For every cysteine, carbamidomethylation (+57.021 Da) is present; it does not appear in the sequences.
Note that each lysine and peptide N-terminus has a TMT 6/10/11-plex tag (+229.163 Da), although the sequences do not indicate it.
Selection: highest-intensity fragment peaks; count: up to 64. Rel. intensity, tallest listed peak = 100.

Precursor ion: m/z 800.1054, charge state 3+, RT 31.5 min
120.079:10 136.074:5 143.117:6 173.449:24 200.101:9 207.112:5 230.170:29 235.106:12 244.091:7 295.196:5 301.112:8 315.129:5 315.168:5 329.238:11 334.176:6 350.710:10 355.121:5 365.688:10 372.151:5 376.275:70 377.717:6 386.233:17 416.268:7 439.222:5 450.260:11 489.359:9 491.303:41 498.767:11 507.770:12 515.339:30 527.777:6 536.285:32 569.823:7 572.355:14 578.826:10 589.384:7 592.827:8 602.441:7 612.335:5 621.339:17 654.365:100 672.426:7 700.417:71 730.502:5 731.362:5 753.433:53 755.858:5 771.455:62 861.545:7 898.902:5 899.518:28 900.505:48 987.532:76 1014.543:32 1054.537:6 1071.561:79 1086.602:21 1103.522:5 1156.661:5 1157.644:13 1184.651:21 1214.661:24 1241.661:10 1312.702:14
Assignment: VSVGQAQDGIGAVSFVYDK - near certain
Modifications: only the fixed ones
Matched intensity: 78%
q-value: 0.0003
Stretches of unproven order: none
Fragment assignments: 376.275: y1, 491.303: y2, 654.365: y3, 753.433: y4, 900.505: y5, 987.532: y6, 1086.602: y7, 1157.644: y8, 1214.661: y9, 329.238: b1, 416.268: b2, 515.339: b3, 572.355: b4, 700.417: b5, 771.455: b6, 899.518: b7, 1014.543: b8, 1071.561: b9, 1184.651: b10, 1241.661: b11, 1312.702: b12, 1054.537: b9-NH3, 672.426: a5, 200.101: internal QA, 207.112: internal SF-CO, 235.106: internal SF, 244.091: internal QD, 301.112: internal QDG, 315.129: internal AQD, 315.168: internal GAVS, 334.176: internal VSF, 372.151: internal AQDG, 120.079: F immonium, 136.074: Y immonium, 230.170: cleaved tag

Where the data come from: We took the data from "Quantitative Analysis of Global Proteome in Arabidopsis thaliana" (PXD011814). This one is from Arabidopsis thaliana. Digest: trypsin. The instrument in this experiment was Q Exactive; ions were fragmented by HCD.